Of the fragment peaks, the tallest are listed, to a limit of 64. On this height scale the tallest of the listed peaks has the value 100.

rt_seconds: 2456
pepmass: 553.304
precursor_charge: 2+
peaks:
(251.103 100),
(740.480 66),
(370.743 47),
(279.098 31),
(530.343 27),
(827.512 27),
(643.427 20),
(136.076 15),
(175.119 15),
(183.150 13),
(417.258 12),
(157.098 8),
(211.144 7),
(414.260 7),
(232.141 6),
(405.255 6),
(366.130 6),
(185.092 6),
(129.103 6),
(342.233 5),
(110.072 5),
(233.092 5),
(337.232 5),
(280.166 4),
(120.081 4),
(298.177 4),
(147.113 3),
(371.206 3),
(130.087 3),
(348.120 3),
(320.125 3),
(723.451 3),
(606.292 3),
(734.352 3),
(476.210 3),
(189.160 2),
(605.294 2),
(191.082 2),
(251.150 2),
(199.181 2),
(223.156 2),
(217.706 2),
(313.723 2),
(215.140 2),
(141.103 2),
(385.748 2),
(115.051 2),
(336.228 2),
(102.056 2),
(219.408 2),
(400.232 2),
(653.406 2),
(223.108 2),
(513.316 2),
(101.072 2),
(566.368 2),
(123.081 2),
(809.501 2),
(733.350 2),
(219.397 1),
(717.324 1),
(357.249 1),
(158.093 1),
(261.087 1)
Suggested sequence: DYSPLLK(gg)R
Match confidence: 99%
Close rivals: none found
Molecular formula: C49H80N14O15; Calculated monoisotopic mass: 1104.5928 Da; Bond coverage: 6 of 7; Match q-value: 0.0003; Species: Homo sapiens; Observed mass: 1104.593 Da
Peak assignments: 136.076 Y immonium | 157.098 internal-SP-CO | 158.093 y(1)-NH3 | 175.119 y(1) | 183.150 internal-PL-CO | 185.092 internal-SP | 211.144 internal-PL | 251.103 a(2) | 261.087 b(2)-H2O | 279.098 b(2) | 280.166 internal-SPL-H2O | 298.177 internal-SPL | 348.120 b(3)-H2O | 366.130 b(3) | 370.743 y(5)²⁺ | 400.232 y(2)-NH3 | 405.255 y(6)-H2O²⁺ | 414.260 y(6)²⁺ | 417.258 y(2) | 513.316 y(3)-NH3 | 530.343 y(3) | 566.368 internal-PLLK(gg) | 643.427 y(4) | 723.451 y(5)-NH3 | 740.480 y(5) | 809.501 y(6)-H2O | 827.512 y(6)

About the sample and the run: The sample analysed here came from Homo sapiens. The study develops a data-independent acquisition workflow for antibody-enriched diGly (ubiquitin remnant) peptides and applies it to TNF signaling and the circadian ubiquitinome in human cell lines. The sample: strain: U2OS; material: cells; treatment: MG132 (proteasome inhibitor); dose: 10 µM; time: 4 h; medium: DMEM with 10% fetal bovine serum; extract: diGly (K-ε-GG) antibody enrichment; fraction: pool P2. The enzyme used for digestion was trypsin. MS2 spectra: HCD, acquired on Q Exactive.